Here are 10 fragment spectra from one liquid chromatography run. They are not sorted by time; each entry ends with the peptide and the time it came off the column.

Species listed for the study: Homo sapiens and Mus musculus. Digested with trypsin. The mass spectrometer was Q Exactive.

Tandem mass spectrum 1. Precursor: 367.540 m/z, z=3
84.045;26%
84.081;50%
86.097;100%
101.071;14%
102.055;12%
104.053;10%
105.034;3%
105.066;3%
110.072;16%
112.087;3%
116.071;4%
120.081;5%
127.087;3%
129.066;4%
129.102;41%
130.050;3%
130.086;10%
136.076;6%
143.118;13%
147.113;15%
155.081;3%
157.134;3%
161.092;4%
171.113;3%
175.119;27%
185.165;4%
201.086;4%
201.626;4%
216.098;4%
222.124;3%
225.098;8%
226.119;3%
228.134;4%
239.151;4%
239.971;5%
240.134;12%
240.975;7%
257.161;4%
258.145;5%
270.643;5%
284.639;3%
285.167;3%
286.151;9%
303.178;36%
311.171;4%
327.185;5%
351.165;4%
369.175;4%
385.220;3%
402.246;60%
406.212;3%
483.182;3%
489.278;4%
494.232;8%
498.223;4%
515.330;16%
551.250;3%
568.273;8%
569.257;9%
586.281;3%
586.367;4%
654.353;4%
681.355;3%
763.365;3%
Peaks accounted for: 84.045 -> imm E-H2O | 84.081 -> imm K-NH3 | 86.097 -> imm L/I | 101.071 -> a1 | 102.055 -> imm E | 112.087 -> imm R-NH3 | 120.081 -> b2-H2O++ | 175.119 -> y1 | 201.086 -> EA internal | 201.626 -> y3++ | 228.134 -> VQ internal | 239.151 -> b2-H2O | 240.134 -> b2-NH3 | 257.161 -> b2 | 258.145 -> KE internal | 284.639 -> b5-H2O++ | 285.167 -> y2-H2O | 286.151 -> y2-NH3 | 303.178 -> y2 | 369.175 -> b3-NH3 | 385.220 -> y3-NH3 | 402.246 -> y3 | 498.223 -> b4-NH3 | 515.330 -> y4 | 568.273 -> b5-H2O | 569.257 -> b5-NH3 | 586.281 -> b5 | 586.367 -> y5 | 681.355 -> b6-H2O
Candidate sequences:
- QKEEALVQR, probability 99%
RT: 29.6 min

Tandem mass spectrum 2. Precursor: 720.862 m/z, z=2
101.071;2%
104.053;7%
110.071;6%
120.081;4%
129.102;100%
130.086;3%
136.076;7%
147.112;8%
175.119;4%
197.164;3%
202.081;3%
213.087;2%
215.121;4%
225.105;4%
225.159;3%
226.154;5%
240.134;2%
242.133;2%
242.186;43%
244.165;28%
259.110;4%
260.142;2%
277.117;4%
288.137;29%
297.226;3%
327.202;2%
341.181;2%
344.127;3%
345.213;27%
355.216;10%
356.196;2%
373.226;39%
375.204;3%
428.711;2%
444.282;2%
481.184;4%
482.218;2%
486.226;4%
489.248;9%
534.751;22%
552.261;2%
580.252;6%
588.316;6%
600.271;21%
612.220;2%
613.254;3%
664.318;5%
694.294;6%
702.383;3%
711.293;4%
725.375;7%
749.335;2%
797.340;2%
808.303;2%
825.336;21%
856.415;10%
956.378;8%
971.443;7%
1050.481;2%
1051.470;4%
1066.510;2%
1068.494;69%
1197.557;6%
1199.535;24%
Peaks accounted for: 104.053 -> imm M | 110.071 -> imm H | 129.102 -> y1-H2O | 130.086 -> y1-NH3 | 147.112 -> y1 | 213.087 -> PD internal | 225.159 -> b2-NH3 | 226.154 -> y2-H2O | 242.186 -> b2 | 244.165 -> y2 | 260.142 -> KM internal | 344.127 -> MPD internal | 355.216 -> b3-H2O | 356.196 -> b3-NH3 | 373.226 -> b3 | 375.204 -> y3 | 428.711 -> y7++ | 481.184 -> PDMH internal | 482.218 -> MHVN internal | 486.226 -> y8++ | 489.248 -> y4 | 534.751 -> y9++ | 580.252 -> PDMHV internal | 588.316 -> y5 | 600.271 -> y10++ | 664.318 -> y11++ | 694.294 -> PDMHVN internal | 725.375 -> y6 | 856.415 -> y7 | 971.443 -> y8 | 1050.481 -> y9-H2O | 1051.470 -> y9-NH3 | 1066.510 -> b9 | 1068.494 -> y9 | 1197.557 -> b10 | 1199.535 -> y10
Candidate sequences:
- LKMPDMHVNMPK, probability 99%
RT: 82.4 min

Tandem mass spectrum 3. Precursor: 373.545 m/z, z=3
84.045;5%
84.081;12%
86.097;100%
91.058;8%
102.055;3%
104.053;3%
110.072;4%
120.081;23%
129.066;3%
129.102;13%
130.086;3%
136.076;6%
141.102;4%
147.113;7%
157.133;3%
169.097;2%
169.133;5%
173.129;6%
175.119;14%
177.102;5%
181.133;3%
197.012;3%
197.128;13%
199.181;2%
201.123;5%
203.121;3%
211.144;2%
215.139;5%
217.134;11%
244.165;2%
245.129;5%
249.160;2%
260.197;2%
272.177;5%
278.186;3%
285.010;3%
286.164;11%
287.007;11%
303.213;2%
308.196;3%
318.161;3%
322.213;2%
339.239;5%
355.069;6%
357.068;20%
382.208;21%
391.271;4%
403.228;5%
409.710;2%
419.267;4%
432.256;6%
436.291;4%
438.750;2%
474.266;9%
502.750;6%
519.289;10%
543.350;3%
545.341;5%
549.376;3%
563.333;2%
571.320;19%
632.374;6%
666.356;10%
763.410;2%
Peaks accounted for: 84.045 -> imm E-H2O | 84.081 -> imm K-NH3 | 86.097 -> imm L/I | 102.055 -> a1 | 120.081 -> imm F | 129.102 -> y1-H2O | 130.086 -> y1-NH3 | 147.113 -> y1 | 215.139 -> a2 | 303.213 -> y2 | 382.208 -> y6++ | 438.750 -> y7++ | 519.289 -> y4 | 666.356 -> y5 | 763.410 -> y6
Candidate sequences:
- EILPFTDRK, probability 99%
Probably co-isolated: KLPPLPAVER (3+, m/z 373.90): 175.119 -> y1 | 339.239 -> b3 | 403.228 -> y3 | 436.291 -> b4 | 474.266 -> y4 | 549.376 -> b5 | 571.320 -> y5
RT: 70.2 min

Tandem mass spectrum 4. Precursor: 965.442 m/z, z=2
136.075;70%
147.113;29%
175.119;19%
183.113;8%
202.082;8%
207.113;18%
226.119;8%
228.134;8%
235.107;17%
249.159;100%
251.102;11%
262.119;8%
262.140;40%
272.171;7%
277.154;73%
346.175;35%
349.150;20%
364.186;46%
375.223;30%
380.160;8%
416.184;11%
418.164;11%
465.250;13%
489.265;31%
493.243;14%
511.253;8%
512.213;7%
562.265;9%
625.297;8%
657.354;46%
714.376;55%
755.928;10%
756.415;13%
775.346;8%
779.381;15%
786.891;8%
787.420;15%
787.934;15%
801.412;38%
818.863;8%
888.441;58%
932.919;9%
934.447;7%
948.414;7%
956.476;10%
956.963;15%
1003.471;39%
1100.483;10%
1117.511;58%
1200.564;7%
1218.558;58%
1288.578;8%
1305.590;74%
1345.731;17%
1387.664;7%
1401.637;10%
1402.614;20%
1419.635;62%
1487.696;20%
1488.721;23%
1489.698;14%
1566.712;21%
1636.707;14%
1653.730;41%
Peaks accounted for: 136.075 -> imm Y | 147.113 -> y1 | 202.082 -> NS internal | 207.113 -> SF-CO internal | 226.119 -> GPA internal | 228.134 -> NL internal | 235.107 -> SF internal | 249.159 -> a2 | 251.102 -> YS internal | 262.119 -> FN internal | 262.140 -> y2 | 277.154 -> b2 | 346.175 -> b3-H2O | 349.150 -> SFN internal | 364.186 -> b3 | 375.223 -> y3 | 489.265 -> y4 | 493.243 -> b4-H2O | 511.253 -> b4 | 512.213 -> YSFN internal | 625.297 -> b5 | 657.354 -> y6 | 714.376 -> y7 | 775.346 -> y15-NH3++ | 801.412 -> y8 | 818.863 -> y16-NH3++ | 888.441 -> y9 | 1003.471 -> y10 | 1100.483 -> y11-NH3 | 1117.511 -> y11 | 1218.558 -> y12 | 1305.590 -> y13 | 1402.614 -> y14-NH3 | 1419.635 -> y14 | 1566.712 -> y15 | 1636.707 -> y16-NH3 | 1653.730 -> y16
Candidate sequences:
- IYSFNSTNDSSGPANLDK, probability 99%
RT: 86.4 min

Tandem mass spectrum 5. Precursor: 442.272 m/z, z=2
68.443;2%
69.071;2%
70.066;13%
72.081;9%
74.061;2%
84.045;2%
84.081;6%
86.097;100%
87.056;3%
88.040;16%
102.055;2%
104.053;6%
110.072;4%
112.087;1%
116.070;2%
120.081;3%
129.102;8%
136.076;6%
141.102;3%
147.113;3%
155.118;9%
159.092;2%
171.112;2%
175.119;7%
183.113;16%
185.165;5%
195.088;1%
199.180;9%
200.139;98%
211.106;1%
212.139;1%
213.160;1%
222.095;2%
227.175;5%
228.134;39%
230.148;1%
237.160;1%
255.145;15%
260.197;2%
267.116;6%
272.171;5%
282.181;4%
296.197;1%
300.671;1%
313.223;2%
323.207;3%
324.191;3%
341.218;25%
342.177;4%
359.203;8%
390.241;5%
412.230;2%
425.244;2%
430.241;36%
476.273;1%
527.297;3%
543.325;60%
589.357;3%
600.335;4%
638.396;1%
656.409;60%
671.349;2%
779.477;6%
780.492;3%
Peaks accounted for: 70.066 -> imm P | 86.097 -> imm L/I | 87.056 -> a1 | 112.087 -> imm R-NH3 | 175.119 -> y1 | 199.180 -> LL-CO internal | 200.139 -> a2 | 211.106 -> b2-NH3 | 227.175 -> LL internal | 228.134 -> b2 | 255.145 -> y2-NH3 | 272.171 -> y2 | 313.223 -> a3 | 323.207 -> b3-H2O | 324.191 -> b3-NH3 | 341.218 -> b3 | 342.177 -> y3-NH3 | 359.203 -> y3 | 412.230 -> y4-H2O | 430.241 -> y4 | 543.325 -> y5 | 638.396 -> y6-H2O | 656.409 -> y6
Candidate sequences:
- NLLLASPR, probability 99%
RT: 71.8 min

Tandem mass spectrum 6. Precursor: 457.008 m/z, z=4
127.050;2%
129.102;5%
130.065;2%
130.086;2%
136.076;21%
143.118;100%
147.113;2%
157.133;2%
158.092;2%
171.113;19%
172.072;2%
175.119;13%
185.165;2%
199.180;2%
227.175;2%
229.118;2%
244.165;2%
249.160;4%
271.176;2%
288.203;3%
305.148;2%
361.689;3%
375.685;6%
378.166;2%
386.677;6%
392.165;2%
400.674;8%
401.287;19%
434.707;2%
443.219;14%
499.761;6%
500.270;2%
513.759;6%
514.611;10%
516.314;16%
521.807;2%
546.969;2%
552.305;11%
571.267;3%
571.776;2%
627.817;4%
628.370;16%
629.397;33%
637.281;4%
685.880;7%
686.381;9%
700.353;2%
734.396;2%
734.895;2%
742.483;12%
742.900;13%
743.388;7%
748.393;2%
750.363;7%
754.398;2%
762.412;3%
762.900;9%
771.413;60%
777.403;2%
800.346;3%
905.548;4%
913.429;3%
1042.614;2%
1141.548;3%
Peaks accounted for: 136.076 -> imm Y | 143.118 -> a2 | 158.092 -> y1-NH3 | 171.113 -> b2 | 172.072 -> GN internal | 175.119 -> y1 | 199.180 -> II-CO internal | 227.175 -> II internal | 229.118 -> LD internal | 271.176 -> y2-NH3 | 288.203 -> y2 | 401.287 -> y3 | 514.611 -> y13+++ | 516.314 -> y4 | 521.807 -> y8++ | 552.305 -> y14+++ | 628.370 -> y10++ | 629.397 -> y5 | 685.880 -> y11++ | 686.381 -> y11++ M+1 | 742.483 -> y6 | 742.900 -> y12++ | 762.412 -> y13-H2O++ | 762.900 -> y13-NH3++ | 771.413 -> y13++ | 905.548 -> y7
Candidate sequences:
- GIIGNDGRHYILDLLR, probability 99%
RT: 126.2 min

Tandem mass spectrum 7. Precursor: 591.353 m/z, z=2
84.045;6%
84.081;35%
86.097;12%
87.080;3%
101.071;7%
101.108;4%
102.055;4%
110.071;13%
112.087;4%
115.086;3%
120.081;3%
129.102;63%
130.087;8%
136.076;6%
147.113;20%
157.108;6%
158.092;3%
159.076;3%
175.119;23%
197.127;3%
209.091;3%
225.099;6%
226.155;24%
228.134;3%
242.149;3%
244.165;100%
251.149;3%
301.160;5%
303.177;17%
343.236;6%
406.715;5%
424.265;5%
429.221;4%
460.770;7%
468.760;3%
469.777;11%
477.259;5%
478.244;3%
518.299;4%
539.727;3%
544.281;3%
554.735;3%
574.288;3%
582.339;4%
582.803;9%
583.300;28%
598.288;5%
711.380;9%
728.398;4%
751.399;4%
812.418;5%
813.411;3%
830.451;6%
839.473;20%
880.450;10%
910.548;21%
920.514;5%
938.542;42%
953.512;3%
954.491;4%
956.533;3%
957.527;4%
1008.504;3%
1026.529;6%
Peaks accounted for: 84.045 -> imm E-H2O | 84.081 -> imm K-NH3 | 86.097 -> imm L/I | 101.108 -> imm K | 102.055 -> imm E | 112.087 -> imm R-NH3 | 129.102 -> y1-H2O | 130.087 -> y1-NH3 | 147.113 -> y1 | 226.155 -> y2-H2O | 244.165 -> y2 | 301.160 -> b3 | 343.236 -> y3 | 460.770 -> b9-H2O++ | 469.777 -> b9++ | 518.299 -> b10++ | 582.339 -> prec-H2O++ | 598.288 -> b6 | 711.380 -> b7 | 839.473 -> b8 | 910.548 -> a9 | 938.542 -> b9
Candidate sequences:
- SGRPAELKVPK, probability 99%
RT: 34.7 min

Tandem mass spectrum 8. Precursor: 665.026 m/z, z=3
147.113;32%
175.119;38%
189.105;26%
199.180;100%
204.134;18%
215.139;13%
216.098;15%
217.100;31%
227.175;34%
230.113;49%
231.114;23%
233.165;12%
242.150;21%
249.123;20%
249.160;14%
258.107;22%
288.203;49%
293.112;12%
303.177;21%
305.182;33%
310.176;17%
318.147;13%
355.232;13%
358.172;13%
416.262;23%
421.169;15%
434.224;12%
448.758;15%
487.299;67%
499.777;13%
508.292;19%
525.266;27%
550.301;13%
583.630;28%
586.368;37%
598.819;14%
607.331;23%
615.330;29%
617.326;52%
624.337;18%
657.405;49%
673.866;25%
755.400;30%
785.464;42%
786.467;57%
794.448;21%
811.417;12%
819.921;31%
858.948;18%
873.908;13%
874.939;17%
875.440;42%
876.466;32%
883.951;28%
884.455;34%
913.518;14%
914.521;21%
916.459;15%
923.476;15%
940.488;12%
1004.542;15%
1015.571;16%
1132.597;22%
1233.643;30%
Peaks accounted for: 147.113 -> y1 | 199.180 -> a2 | 204.134 -> y2 | 227.175 -> b2 | 305.182 -> y3 | 355.232 -> b3 | 358.172 -> TQQ internal | 421.169 -> QEY internal | 434.224 -> y4 | 617.326 -> y11++ | 673.866 -> y12++ | 755.400 -> y13++ | 819.921 -> y14++ | 874.939 -> y15-H2O++ | 875.440 -> y15-NH3++ | 883.951 -> y15++ | 884.455 -> y15++ M+1 | 940.488 -> y16++ | 1004.542 -> y9 | 1132.597 -> y10 | 1233.643 -> y11
Candidate sequences:
- ILQEYITQQSNKLETGK, probability 99%
RT: 89.2 min

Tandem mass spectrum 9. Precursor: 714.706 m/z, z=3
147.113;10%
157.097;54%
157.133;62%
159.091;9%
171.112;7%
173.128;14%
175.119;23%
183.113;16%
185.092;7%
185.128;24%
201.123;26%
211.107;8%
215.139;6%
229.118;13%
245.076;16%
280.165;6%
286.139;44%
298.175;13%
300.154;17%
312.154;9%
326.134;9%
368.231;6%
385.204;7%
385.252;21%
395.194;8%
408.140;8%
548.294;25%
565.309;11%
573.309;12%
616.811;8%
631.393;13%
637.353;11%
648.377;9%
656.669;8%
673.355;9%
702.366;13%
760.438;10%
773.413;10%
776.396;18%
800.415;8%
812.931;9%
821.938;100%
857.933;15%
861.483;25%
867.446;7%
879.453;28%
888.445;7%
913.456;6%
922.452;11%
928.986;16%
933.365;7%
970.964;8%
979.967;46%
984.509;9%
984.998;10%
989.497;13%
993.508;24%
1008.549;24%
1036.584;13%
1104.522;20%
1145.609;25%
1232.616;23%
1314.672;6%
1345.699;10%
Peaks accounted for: 157.097 -> b2 | 159.091 -> imm W | 173.128 -> SL-CO internal | 175.119 -> y1 | 183.113 -> SL-H2O internal | 185.092 -> PS internal | 201.123 -> SL internal | 211.107 -> VE-H2O internal | 229.118 -> VE internal | 280.165 -> PSL-H2O internal | 286.139 -> b3 | 298.175 -> PSL internal | 312.154 -> VDP internal | 385.204 -> b4 | 565.309 -> y4 | 616.811 -> y9++ | 673.355 -> y10++ | 702.366 -> y5 | 773.413 -> y12++ | 812.931 -> y13-H2O++ | 821.938 -> y13++ | 879.453 -> y14++ | 888.445 -> y6 | 928.986 -> y15++ | 984.998 -> y16-NH3++ | 989.497 -> y7 | 993.508 -> y16++ | 1104.522 -> y8 | 1232.616 -> y9 | 1345.699 -> y10
Candidate sequences:
- GVEVDPSLIKDTWHQVYR, probability 99%
RT: 117.0 min

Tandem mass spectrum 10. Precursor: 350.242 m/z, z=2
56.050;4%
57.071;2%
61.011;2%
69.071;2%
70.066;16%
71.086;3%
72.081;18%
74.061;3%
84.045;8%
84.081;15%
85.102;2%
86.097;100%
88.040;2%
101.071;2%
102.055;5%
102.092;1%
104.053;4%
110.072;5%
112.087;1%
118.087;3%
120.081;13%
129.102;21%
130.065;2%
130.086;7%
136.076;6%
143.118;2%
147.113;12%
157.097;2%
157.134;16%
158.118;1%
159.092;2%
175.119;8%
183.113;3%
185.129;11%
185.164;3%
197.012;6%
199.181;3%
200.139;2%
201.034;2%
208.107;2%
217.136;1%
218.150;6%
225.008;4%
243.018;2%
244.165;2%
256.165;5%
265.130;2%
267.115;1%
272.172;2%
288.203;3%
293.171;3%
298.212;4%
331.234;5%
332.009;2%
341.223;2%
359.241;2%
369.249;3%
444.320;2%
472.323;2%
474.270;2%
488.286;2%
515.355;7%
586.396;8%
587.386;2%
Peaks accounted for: 84.081 -> imm K-NH3 | 86.097 -> imm L/I | 129.102 -> y1-H2O | 130.086 -> y1-NH3 | 147.113 -> y1 | 157.134 -> a2 | 185.129 -> b2 | 200.139 -> y2-H2O | 218.150 -> y2 | 256.165 -> b3 | 298.212 -> AIL internal | 331.234 -> y3 | 369.249 -> b4 | 444.320 -> y4 | 515.355 -> y5 | 586.396 -> y6
Candidate sequences:
- LAAILAK, probability 95%
RT: 53.2 min